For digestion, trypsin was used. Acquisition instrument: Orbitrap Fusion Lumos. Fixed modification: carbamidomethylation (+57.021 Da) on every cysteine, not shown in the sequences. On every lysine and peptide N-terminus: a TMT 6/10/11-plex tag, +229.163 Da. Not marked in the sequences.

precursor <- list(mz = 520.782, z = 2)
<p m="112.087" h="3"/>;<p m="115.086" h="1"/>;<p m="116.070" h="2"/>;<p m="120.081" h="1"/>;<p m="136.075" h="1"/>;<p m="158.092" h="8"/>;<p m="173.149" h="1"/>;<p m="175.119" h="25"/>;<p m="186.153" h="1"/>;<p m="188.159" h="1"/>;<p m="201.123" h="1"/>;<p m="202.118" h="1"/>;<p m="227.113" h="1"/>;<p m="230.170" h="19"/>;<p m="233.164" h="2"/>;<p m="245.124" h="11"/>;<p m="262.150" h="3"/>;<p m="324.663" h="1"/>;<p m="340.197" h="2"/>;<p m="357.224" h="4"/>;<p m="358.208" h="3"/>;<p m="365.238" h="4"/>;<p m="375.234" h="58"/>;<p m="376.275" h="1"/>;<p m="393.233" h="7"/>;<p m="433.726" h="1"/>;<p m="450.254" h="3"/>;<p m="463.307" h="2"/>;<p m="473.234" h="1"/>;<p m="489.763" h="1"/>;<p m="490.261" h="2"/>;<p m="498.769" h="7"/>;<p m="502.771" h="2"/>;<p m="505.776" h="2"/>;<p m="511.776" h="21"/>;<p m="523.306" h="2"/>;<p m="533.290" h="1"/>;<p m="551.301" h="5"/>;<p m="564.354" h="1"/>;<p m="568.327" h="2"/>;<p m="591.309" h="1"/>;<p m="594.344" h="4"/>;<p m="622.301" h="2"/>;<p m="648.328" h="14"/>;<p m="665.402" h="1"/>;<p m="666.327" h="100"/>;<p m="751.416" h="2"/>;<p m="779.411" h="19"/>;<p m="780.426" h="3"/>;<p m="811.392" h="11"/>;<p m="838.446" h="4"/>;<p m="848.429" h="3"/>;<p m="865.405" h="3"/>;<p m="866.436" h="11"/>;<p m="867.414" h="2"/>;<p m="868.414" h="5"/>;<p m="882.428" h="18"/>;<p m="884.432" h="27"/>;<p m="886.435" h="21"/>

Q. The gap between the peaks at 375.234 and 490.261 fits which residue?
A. Gap: 115.027 | Match: aspartate (D) | Residue mass: 115.027

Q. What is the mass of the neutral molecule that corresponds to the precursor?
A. The neutral mass is 1039.549 Da, from (m/z − 1.00728) × 2.

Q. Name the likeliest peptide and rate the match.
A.
1. YGTDLSR (prob. 99%)

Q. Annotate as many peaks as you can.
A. 112.087: immonium R-NH3, 136.075: immonium Y, 158.092: y1-NH3, 175.119: y1, 201.123: LS internal, 230.170: cleaved tag, 245.124: y2-NH3, 262.150: y2, 357.224: y3-H2O, 358.208: y3-NH3, 365.238: a1, 375.234: y3, 393.233: b1, 450.254: b2, 473.234: y4-NH3, 490.261: y4, 511.776: parent-H2O^2, 523.306: a3, 533.290: b3-H2O, 551.301: b3, 591.309: y5, 648.328: y6, 666.327: b4, 751.416: a5, 779.411: b5, 838.446: a6, 848.429: b6-H2O, 866.436: b6